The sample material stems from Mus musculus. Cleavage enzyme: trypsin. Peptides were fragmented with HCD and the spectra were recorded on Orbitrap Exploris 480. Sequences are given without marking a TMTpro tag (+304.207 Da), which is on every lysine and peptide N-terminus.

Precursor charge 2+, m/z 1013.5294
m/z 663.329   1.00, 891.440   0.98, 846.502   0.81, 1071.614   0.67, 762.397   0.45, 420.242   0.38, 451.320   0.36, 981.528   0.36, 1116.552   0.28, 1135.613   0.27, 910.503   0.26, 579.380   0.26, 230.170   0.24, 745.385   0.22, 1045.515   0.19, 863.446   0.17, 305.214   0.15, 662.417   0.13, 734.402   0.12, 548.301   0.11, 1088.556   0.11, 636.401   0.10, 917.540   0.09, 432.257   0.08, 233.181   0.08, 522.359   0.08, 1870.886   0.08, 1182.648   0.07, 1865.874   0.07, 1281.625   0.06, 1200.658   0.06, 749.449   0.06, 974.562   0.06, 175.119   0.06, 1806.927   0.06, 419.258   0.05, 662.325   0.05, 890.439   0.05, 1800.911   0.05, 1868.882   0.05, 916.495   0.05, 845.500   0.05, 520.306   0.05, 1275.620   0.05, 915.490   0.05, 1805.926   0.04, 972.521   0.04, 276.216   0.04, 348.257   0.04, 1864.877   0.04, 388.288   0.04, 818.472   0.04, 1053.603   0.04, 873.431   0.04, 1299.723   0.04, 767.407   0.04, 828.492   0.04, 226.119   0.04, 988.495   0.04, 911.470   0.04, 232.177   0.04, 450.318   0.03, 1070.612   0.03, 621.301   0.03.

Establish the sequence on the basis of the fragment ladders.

The precursor ion (m/z 1013.5294, charge 2+) has a neutral mass of 2025.044 Da.

The y series is read from the C-terminus and starts from water plus a proton (19.018):
y1 451.320: +432.302 = K(+304.21)
y2 522.359: +71.039 = A
y3 579.380: +57.021 = G
y(n) 910.503: +331.123 = an unassigned stretch
y(n) 1135.613: +225.110 = a gap that may be P + Q (this step gives no order)
Between the last y ion and the whole peptide (MH+): 890.44 = an unassigned stretch

The b series is read from the N-terminus and starts from a proton (1.007):
b1 420.242: +419.235 = D with the terminal +304.21
b2 548.301: +128.059 = Q
b3 663.329: +115.028 = D
b4 762.397: +99.068 = V
b5 891.440: +129.043 = E
b6 988.495: +97.055 = P
b7 1045.515: +57.020 = G
b8 1116.552: +71.037 = A

So far the sequence reads DQDVEPGA[gap 331.123]GAK, with masses in place of the unread parts.

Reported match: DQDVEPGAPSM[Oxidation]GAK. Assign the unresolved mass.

331.123 = PSM[Oxidation] (calculated 331.120)
The peptide's calculated mass is 2025.033 Da.

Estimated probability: 99%
Peak annotations:
mz,ion
451.320,y1
522.359,y2
579.380,y3
910.503,y6
1135.613,y9
420.242,b1
548.301,b2
663.329,b3
762.397,b4
891.440,b5
988.495,b6
1045.515,b7
1116.552,b8
662.417,y4-CH4SO
749.449,y5-CH4SO
846.502,y6-CH4SO
917.540,y7-CH4SO
974.562,y8-CH4SO
1071.614,y9-CH4SO
1200.658,y10-CH4SO
1299.723,y11-CH4SO
873.431,b5-H2O
520.306,a2
734.402,a4
863.446,a5
1088.556,a8
981.528,prec-CH4SO^2
226.119,internal PGA
305.214,whole tag